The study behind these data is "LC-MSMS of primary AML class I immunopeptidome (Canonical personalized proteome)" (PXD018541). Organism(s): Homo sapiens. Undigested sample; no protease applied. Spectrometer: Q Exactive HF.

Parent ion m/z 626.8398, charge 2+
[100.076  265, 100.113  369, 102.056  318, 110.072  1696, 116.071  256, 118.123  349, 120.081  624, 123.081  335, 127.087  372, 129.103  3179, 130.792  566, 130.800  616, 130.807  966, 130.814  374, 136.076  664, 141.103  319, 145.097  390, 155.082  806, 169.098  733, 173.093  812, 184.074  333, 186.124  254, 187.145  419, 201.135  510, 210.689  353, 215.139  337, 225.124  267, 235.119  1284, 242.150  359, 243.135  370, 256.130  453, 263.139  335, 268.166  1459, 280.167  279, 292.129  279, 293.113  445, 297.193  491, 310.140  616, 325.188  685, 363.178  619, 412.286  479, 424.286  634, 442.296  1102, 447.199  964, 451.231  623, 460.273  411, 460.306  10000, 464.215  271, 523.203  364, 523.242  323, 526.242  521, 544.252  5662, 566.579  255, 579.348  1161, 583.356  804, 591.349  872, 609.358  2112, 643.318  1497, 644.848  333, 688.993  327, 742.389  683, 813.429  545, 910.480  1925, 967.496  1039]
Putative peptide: ATLGPAVVPHQY (confidence 99%)
Theoretical neutral mass: 1251.6612 Da
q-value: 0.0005
Protein's organism: Homo sapiens
Neutral mass: 1251.665 Da
Order taken from the database: A1-T2, Q11-Y12
Peak identities: 310.140: y2; 447.199: y3; 544.252: y4; 643.318: y5; 742.389: y6; 813.429: y7; 910.480: y8; 967.496: y9; 173.093: b2; 292.129: y2-H2O; 293.113: y2-NH3; 526.242: y4-H2O; 155.082: b2-H2O; 268.166: b3-H2O; 325.188: b4-H2O; 145.097: a2; 363.178: int(PHQ); 110.072: immonium H; 136.076: immonium Y